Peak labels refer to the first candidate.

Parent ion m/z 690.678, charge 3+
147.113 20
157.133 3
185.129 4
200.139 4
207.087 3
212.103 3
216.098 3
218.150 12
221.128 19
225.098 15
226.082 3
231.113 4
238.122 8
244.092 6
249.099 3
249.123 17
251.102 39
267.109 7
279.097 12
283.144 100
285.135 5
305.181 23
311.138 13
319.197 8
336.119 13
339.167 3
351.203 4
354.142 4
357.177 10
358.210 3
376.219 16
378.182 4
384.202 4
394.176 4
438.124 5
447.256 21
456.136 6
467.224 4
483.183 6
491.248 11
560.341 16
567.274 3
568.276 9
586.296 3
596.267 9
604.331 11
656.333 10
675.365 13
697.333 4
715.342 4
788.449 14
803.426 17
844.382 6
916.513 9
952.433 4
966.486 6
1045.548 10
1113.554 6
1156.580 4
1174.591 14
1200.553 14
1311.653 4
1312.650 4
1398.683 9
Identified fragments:
- y_1, 147.11
- y_2, 218.15
- y_3, 305.18
- y_4, 376.22
- y_5, 447.26
- y_6, 560.34
- y_8, 803.43
- y_9, 916.51
- y_10, 1045.55
- y_11, 1174.59
- y_12, 1311.65
- y_12++, 656.33
- y_13, 1398.68
- b_2, 311.14
- y_2-H2O, 200.14
- y_4-H2O, 358.21
- y_11-H2O, 1156.58
- b_3-H2O, 394.18
- a_2, 283.14
- internal-LA-CO, 157.13
- internal-LA, 185.13
- internal-SH-H2O, 207.09
- internal-FT-CO, 221.13
- internal-SH, 225.10
- internal-FT-H2O, 231.11
- internal-HE-H2O, 249.10
- internal-FT, 249.12
- internal-HE, 267.11
- internal-EIN-H2O, 339.17
- internal-SHE, 354.14
- internal-EIN, 357.18
- internal-LSHE, 467.22
- internal-SHEE, 483.18
- y_12 isotope, 1312.65
Peptide candidates:
1. YFTFLSHEEINELAASAK (0.99)
Molecular formula: C95H140N22O30
Explained intensity: 63%
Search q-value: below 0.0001
Source protein: Tyrosine--tRNA ligase (tyrS, A0A0B6ASW1)
Residues: 269-286
Organism: Priestia megaterium
Order not shown by the fragments: Y1-F2, T3-L5, N11-E12
Likely interfering peptide: EGGDDVFVHFSAIQSEGFK (3+, m/z 690.33): b_3 244.09, y_3 351.20, y_5 567.27, y_9 966.49, y_10 1113.55

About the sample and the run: Species sampled: Priestia megaterium NBRC 15308 = ATCC 14581. The enzyme used for digestion was trypsin. The data come from Q Exactive.